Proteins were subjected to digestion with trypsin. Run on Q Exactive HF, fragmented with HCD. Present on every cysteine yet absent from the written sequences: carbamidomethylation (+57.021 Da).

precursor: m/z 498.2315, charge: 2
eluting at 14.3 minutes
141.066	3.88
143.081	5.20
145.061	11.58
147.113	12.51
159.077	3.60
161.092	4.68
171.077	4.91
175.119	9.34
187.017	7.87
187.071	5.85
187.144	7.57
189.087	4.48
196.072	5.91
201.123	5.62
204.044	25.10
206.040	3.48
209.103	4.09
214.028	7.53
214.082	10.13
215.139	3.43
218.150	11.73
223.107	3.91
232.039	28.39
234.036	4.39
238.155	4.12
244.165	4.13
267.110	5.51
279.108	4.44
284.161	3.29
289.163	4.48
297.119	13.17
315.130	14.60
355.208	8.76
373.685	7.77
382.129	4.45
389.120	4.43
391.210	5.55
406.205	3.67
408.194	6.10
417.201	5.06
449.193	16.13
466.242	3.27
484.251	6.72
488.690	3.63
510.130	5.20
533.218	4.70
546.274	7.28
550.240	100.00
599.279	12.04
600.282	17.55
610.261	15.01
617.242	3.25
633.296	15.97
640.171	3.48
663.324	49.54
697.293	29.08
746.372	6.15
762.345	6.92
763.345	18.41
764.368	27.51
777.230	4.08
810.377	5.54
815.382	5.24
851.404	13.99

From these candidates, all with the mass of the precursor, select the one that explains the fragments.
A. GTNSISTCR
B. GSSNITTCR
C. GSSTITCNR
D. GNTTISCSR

Option C, GSSTITCNR. Matched b and y ions by option: 2 for A, 4 for B, 8 for C and 1 for D.

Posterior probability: 0.99
Peak labels: 175.119 y1, 289.163 y2, 449.193 y3, 550.240 y4, 663.324 y5, 764.368 y6, 851.404 y7, 145.061 b2, 533.218 y4-NH3, 267.110 y4-NH3++, 373.685 y6-H2O++, 417.201 y7-H2O++, 214.082 b3-H2O, 315.130 b4-H2O, 161.092 int. ST-CO, 171.077 int. ST-H2O, 187.144 int. TI-CO, 189.087 int. ST, 215.139 int. TI